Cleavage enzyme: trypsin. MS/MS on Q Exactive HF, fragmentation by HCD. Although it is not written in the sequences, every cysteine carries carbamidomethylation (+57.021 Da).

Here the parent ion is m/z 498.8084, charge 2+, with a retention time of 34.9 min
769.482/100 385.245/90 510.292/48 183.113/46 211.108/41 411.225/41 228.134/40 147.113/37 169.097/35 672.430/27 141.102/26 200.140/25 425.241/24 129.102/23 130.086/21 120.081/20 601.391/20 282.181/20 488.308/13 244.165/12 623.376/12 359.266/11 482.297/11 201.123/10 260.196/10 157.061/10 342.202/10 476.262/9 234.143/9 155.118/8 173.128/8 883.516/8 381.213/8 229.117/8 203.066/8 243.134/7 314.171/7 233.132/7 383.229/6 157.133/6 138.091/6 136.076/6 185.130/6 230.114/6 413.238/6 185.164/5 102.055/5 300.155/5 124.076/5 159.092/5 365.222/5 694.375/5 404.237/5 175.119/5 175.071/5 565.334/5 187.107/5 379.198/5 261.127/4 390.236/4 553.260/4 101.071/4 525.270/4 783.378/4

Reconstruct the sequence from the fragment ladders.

With m/z 498.8084 and charge 2+, the precursor has a neutral mass of 995.602 Da.

Reading the y ions from the C-terminus, with water plus a proton (19.018) as the start:
y1 147.113: +128.095 = K
y2 260.196: +113.083 = L/I
y3 359.266: +99.070 = V
y4 488.308: +129.042 = E
y5 601.391: +113.083 = L/I
y6 672.430: +71.039 = A
y7 769.482: +97.052 = P
Mass difference, last y ion to MH+: 227.13 = a gap (could be A + R, or L/I + N, or Q + V, in either order)

So far the sequence reads (227.13 Da)PALEVLK, with masses in place of the unread parts. Read L as L or I.

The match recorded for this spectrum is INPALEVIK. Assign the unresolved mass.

Gap 227.13 -> IN (227.127)
The peptide's calculated mass is 995.602 Da.

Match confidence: firm
Fragment ions: 102.06 imm E, 129.10 y1-H2O, 130.09 y1-NH3, 141.10 int(PA-CO), 147.11 y1, 157.13 int(AL-CO), 169.10 int(PA), 185.13 int(AL), 200.14 a2, 201.12 int(EV-CO), 211.11 b2-NH3, 228.13 b2, 229.12 int(EV), 243.13 int(LE), 260.20 y2, 282.18 int(PAL), 314.17 int(ALE), 342.20 int(LEV), 359.27 y3, 379.20 b4-NH3, 385.25 y7++, 411.23 int(PALE), 413.24 int(ALEV), 488.31 y4, 510.29 int(PALEV), 601.39 y5, 623.38 int(PALEVI), 672.43 y6, 769.48 y7